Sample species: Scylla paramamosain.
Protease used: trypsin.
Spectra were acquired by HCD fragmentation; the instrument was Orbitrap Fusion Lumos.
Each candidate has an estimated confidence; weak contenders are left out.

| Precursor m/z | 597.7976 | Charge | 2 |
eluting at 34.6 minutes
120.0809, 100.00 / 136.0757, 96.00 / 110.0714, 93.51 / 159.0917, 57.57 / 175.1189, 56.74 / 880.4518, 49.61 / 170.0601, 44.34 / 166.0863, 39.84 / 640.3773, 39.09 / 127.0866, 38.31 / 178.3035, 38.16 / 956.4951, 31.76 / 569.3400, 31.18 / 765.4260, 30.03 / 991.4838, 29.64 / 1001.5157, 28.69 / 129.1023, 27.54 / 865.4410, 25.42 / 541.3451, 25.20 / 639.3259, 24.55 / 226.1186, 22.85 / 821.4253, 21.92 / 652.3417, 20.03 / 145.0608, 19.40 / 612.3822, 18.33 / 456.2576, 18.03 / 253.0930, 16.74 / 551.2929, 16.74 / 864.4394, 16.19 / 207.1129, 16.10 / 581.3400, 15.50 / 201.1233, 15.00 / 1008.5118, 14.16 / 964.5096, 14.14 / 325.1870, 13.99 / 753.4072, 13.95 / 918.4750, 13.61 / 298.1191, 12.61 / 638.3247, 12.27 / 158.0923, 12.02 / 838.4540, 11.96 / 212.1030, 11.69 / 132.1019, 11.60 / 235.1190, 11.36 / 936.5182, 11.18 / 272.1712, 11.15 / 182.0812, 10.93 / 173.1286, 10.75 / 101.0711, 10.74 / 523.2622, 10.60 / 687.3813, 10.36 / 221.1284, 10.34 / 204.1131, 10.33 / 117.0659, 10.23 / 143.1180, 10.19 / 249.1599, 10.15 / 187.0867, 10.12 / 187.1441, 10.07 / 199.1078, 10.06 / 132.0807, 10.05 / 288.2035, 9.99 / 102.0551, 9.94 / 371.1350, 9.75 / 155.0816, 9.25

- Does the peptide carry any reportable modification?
  No, nothing to report.

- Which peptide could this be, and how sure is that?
  1) WQDLTTGAFR, firm, 99%

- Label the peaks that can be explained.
  101.07: immonium Q, 120.08: immonium F, 158.09: y(1)-NH3, 159.09: immonium W, 175.12: y(1), 298.12: b(2)-NH3, 551.29: y(5), 652.34: y(6), 765.43: y(7), 880.45: y(8), 991.48: y(9)-NH3, 1008.51: y(9)

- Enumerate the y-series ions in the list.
  y1, y5, y6, y7, y8 and y9.

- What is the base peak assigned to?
  The peak at m/z 120.0809 is assigned to immonium F, which represents the immonium ion of phenylalanine.

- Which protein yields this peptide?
  CD109 antigen (O3P69_012881, A0AAW0TS21), residues 1145 to 1154.

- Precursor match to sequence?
  The m/z should be 597.7987 in theory, so the error is -1.9 ppm.